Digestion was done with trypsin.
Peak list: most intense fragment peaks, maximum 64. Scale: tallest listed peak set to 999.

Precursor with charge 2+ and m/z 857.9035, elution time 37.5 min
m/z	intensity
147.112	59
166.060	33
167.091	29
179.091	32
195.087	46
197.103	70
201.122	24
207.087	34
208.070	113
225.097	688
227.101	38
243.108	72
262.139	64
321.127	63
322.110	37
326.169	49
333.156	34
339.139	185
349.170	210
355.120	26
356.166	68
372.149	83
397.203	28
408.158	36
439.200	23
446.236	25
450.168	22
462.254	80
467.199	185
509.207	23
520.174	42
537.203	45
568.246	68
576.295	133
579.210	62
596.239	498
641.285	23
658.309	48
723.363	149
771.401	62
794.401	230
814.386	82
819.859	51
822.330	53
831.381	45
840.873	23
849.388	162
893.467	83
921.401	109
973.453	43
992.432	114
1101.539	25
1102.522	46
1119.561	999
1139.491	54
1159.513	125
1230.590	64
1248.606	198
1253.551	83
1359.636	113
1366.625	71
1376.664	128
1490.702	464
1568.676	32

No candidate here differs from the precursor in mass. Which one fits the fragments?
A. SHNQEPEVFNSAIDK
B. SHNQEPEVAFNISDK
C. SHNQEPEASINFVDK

B. Matching the b and y ions to the spectrum gives 16 for A, 24 for B and 14 for C.

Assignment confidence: 0.99
Explained peaks: 147.112 y1, 197.103 a2, 201.122 internal IS, 207.087 b2-H2O, 225.097 b2, 227.101 internal EP, 243.108 internal NQ, 262.139 y2, 321.127 b3-H2O, 322.110 b3-NH3, 326.169 internal PEV, 333.156 internal AFN, 339.139 b3, 349.170 y3, 372.149 internal NQE, 397.203 internal PEVA, 439.200 a4, 446.236 internal AFNI, 450.168 b4-NH3, 462.254 y4, 467.199 b4, 509.207 internal HNQE, 568.246 a5, 576.295 y5, 579.210 b5-NH3, 596.239 b5, 723.363 y6, 794.401 y7, 814.386 y14++, 822.330 b7, 849.388 parent-NH3++, 893.467 y8, 921.401 b8, 992.432 b9, 1101.539 y10-H2O, 1102.522 y10-NH3, 1119.561 y10, 1139.491 b10, 1230.590 y11-H2O, 1248.606 y11, 1253.551 b11, 1359.636 y12-NH3, 1366.625 b12, 1376.664 y12, 1490.702 y13, 1568.676 b14